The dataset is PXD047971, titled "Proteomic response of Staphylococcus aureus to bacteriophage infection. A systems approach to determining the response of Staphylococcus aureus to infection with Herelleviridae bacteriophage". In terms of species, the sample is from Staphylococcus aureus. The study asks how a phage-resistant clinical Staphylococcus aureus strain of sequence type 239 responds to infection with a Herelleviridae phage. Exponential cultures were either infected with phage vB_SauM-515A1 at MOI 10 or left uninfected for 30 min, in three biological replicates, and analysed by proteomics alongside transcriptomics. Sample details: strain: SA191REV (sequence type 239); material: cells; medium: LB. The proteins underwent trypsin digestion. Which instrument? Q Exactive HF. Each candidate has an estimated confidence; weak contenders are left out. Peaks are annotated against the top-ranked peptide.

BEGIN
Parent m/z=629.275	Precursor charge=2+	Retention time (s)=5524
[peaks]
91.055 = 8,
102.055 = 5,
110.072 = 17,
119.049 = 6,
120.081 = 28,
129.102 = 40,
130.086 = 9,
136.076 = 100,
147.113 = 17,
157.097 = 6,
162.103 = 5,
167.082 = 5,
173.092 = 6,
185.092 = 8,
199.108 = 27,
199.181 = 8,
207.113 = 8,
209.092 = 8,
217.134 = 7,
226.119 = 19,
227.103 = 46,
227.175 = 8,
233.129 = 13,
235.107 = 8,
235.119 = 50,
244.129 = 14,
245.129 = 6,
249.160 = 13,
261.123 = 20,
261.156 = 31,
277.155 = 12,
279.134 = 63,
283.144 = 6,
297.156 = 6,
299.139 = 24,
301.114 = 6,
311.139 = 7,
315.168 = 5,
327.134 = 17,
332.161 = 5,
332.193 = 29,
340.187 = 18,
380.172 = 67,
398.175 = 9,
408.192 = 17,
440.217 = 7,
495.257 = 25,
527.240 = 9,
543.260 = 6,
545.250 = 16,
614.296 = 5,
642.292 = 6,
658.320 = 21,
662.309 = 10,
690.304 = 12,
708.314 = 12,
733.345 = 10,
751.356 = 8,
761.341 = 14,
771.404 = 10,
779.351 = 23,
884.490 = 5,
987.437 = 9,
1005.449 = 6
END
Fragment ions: 279.134 [y_2], 261.123 [y_2-H2O], 173.092 [a_2], 102.055 [imm E], 120.081 [imm F], 136.076 [imm Y]
Suggested sequence: AEDNAFFPSPY
Confidence: 40%
Close rivals: none found
Observed mass: 1256.535 Da